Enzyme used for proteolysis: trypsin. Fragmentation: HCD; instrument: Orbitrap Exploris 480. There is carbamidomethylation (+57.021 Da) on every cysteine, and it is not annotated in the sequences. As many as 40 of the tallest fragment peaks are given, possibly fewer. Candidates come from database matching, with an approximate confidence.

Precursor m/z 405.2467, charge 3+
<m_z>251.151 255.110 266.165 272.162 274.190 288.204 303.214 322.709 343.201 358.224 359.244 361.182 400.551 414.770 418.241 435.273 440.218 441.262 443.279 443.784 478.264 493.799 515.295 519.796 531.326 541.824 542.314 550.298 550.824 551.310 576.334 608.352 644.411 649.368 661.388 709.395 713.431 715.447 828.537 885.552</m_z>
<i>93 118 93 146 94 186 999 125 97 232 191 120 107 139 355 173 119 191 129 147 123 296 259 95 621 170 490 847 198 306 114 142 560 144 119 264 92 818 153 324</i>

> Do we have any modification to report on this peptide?
No modification to report.

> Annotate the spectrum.
y2 at 303.21; y3 at 418.24; y4 at 531.33; y4^2 at 266.17; y5 at 644.41; y5^2 at 322.71; y6 at 715.45; y6^2 at 358.22; y7 at 828.54; y7^2 at 414.77; y8 at 885.55; y8^2 at 443.28; y9^2 at 493.80; y10^2 at 550.82; y10-18^2 at 541.82; y10-17^2 at 542.31; TGL internal at 272.16; TGLA internal at 343.20

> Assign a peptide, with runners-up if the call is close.
LNTGLAIIDKR, 99%

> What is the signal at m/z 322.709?
The peak at m/z 322.709 is the ion y5^2, which here means the last 5 residues (IIDKR), charge 2+.

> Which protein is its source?
Ribose-phosphate pyrophosphokinase (prs, Q1D294), residues 187 to 197.

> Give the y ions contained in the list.
y2, y3, y4, y5, y6, y7, y8, y9 and y10.